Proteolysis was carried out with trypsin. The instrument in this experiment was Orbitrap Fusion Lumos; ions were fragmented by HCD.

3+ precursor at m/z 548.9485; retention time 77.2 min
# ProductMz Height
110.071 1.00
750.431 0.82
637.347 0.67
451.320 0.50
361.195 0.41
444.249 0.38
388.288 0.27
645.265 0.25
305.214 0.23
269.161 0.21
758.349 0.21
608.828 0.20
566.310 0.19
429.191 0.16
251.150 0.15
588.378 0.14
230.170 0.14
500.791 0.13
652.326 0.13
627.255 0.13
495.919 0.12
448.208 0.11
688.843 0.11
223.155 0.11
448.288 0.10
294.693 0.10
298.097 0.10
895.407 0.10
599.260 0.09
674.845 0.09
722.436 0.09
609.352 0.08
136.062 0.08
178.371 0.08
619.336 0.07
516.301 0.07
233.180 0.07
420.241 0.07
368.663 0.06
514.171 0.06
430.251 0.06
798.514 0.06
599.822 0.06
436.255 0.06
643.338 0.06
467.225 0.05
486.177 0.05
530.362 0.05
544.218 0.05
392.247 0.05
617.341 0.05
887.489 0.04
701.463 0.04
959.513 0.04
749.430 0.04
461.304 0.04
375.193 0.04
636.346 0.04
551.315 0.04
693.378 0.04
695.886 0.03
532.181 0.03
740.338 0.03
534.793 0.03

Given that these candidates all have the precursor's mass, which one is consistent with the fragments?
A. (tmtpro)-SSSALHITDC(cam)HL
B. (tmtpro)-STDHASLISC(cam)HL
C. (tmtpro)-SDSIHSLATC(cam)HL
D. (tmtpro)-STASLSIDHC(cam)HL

(A)
Matched b and y ion counts: 17 for A, 5 for B, 5 for C and 5 for D.

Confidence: 99%
What each peak is:
mz,ion
269.161,y2
429.191,y3
544.218,y4
645.265,y5
758.349,y6
895.407,y7
448.208,y7(2+)
392.247,b1
566.310,b3
637.347,b4
750.431,b5
887.489,b6
444.249,b6(2+)
500.791,b7(2+)
551.315,b8(2+)
608.828,b9(2+)
688.843,b10(2+)
251.150,y2-H2O
627.255,y5-H2O
740.338,y6-H2O
619.336,b4-H2O
599.822,b9-H2O(2+)
609.352,a4
722.436,a5
298.097,internal C(cam)H
467.225,internal HITD
514.171,internal TDC(cam)H
110.071,imm(H)
305.214,cleaved tag